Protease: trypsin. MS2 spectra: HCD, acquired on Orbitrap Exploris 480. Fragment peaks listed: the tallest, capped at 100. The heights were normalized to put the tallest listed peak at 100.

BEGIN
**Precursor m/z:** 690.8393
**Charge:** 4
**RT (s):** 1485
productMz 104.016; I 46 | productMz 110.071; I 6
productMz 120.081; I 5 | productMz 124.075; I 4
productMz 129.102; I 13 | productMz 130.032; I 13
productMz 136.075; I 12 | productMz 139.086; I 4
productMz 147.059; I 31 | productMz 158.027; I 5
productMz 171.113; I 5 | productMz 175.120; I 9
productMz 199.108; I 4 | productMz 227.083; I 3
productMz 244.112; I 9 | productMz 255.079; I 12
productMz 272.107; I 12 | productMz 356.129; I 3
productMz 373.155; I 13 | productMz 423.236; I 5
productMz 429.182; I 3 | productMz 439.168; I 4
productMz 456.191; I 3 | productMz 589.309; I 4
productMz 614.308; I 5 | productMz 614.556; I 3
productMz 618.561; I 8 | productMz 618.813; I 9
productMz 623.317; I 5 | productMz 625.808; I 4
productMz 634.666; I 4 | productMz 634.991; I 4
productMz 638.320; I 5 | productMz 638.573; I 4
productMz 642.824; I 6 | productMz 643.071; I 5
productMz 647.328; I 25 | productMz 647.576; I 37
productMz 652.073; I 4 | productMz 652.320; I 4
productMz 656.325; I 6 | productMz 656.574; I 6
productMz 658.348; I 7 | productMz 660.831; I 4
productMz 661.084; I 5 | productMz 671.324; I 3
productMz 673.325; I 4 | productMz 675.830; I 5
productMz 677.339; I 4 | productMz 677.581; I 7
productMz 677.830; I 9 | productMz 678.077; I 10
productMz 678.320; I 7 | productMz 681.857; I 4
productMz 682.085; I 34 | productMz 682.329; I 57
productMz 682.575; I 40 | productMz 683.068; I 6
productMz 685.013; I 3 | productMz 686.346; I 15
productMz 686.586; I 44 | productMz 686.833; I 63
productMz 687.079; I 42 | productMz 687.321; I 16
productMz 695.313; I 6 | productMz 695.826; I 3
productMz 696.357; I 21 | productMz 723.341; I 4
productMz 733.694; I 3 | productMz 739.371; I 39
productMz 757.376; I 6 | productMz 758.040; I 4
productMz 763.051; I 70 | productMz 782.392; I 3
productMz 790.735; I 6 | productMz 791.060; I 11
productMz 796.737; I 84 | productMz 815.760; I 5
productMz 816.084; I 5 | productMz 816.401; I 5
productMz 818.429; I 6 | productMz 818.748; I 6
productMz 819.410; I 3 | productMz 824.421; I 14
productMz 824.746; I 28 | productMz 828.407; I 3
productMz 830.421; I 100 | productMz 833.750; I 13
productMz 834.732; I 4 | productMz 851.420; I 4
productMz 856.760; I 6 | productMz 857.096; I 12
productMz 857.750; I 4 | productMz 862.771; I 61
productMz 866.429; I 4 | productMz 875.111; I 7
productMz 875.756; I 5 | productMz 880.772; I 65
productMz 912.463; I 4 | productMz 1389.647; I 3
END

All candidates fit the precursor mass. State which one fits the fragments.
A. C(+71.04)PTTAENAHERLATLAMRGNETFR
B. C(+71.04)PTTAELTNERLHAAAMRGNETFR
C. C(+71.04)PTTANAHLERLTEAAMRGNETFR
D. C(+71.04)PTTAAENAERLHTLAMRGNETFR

It's A: C(+71.04)PTTAENAHERLATLAMRGNETFR. Matched fragment ions of the b and y series: 13 for A, 11 for B, 10 for C and 11 for D.

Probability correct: 90%
Ion assignments:
110.071 immonium H
120.081 immonium F
147.059 a(1)
175.120 y(1)
244.112 a(2)
272.107 b(2)
373.155 b(3)
423.236 y(3)
456.191 b(4)-H2O
634.666 y(16) 3+
647.328 y(23) 4+
647.576 y(23) 4+ iso1
658.348 y(17) 3+
686.346 precursor-H2O 4+
686.586 precursor-NH3 4+
686.833 precursor-NH3 4+ iso1
687.079 precursor-NH3 4+ iso2
696.357 y(18) 3+
723.341 y(6)
739.371 y(19) 3+
763.051 y(20) 3+
796.737 y(21) 3+
830.421 y(22) 3+
862.771 y(23) 3+